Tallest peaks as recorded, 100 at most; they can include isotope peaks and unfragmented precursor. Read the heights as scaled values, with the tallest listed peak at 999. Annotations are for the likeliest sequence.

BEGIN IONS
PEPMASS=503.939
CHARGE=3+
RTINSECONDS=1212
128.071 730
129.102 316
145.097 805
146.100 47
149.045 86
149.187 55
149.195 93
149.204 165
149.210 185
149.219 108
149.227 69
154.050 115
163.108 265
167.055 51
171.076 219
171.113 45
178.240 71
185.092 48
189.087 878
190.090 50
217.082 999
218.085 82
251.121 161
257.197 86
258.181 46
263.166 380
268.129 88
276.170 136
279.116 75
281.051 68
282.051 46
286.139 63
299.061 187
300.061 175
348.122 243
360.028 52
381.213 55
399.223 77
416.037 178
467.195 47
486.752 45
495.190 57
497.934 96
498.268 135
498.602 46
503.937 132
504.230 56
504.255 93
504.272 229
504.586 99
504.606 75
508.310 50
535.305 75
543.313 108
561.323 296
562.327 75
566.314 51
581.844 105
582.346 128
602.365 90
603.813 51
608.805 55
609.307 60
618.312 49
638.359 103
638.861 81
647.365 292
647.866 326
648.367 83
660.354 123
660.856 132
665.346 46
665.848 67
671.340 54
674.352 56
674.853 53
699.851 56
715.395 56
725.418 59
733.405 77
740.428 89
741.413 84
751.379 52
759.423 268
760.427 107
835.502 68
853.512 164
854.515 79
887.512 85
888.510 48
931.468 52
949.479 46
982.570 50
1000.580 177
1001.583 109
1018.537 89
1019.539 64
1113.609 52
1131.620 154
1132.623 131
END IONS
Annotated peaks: no ion series assigned
Match: not identified
Measured neutral mass: 1508.795 Da

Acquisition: The sample comes from Homo sapiens. Recorded for this sample: material: post mortem brain cortex. Protein cleavage by trypsin. Precursors were fragmented using HCD; instrument: Orbitrap Fusion Lumos.